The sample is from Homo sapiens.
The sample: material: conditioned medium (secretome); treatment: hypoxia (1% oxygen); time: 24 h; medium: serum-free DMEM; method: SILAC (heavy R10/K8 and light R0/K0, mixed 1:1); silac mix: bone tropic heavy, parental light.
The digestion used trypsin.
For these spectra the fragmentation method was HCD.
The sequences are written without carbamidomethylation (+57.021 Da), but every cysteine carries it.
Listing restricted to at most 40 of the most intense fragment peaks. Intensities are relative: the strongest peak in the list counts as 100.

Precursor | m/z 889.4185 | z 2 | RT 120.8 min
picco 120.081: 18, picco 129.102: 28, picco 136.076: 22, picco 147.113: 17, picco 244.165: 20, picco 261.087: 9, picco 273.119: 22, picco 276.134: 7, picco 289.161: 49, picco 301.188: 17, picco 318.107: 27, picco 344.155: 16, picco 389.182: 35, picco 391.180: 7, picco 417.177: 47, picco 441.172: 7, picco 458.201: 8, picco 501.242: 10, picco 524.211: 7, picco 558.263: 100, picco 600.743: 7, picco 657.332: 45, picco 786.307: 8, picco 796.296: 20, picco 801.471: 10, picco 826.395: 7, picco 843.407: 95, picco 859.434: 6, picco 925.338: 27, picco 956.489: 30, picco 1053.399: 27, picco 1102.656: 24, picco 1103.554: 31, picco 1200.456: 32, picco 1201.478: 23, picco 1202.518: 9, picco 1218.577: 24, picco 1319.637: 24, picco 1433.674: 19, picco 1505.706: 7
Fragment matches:
| m/z | ion |
|---|---|
| 289.161 | y2 +NR |
| 501.242 | y4 +PD |
| 558.263 | y5 +G |
| 657.332 | y6 +V |
| 843.407 | y7 +W |
| 956.489 | y8 +I |
| 1103.554 | y9 +F |
| 1218.577 | y10 +D |
| 1319.637 | y11 +T |
| 1433.674 | y12 +N |
| 273.119 | b3 +TGN |
| 344.155 | b4 +A |
| 458.201 | b5 +N |
| 826.395 | y7-NH3 |
| 441.172 | b5-NH3 |
| 120.081 | Imm-F |
Top hit: TGNANTDFIWVGPDNR with an M+1 precursor
Estimated confidence: 0.90
Next best: none found
Modified residues: none
Formula: C77H113N23O26
Monoisotopic mass: 1775.8227 Da
Matched intensity: 53%
Bond coverage: 11 of 15
Protein's organism: Homo sapiens
Order taken from the database: T1-N3, P13-D14, N15-R16